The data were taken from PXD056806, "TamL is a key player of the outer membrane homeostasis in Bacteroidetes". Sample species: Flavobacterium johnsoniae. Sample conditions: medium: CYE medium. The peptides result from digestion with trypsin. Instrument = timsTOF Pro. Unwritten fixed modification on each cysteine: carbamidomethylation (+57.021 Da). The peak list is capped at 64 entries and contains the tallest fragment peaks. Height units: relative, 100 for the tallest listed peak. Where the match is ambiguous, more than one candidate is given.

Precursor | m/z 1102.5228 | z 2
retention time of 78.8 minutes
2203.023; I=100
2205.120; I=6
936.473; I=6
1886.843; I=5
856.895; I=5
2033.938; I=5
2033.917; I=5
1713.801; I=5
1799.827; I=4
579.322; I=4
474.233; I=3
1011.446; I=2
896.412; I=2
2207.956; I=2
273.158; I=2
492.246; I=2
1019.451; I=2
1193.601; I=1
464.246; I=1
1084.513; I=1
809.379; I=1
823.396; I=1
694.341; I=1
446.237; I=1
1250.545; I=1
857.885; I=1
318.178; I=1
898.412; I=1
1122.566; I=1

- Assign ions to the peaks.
  318.18 -> b3, 464.25 -> a5, 474.23 -> b5-18, 492.25 -> b5, 579.32 -> y5, 694.34 -> y6, 809.38 -> b8, 823.40 -> y7, 856.90 -> y15^2+, 896.41 -> b9, 936.47 -> y8, 1011.45 -> b10, 1122.57 -> y9, 1193.60 -> y10, 1250.55 -> b12-18, 1799.83 -> y16, 1886.84 -> y17, 2033.92 -> y18

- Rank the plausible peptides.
  GIFSSPYGSDAWLEDGSFIR - 99%

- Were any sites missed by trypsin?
  No, none.

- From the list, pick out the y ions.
  y5, y6, y7, y8, y9, y10, y15, y16, y17 and y18.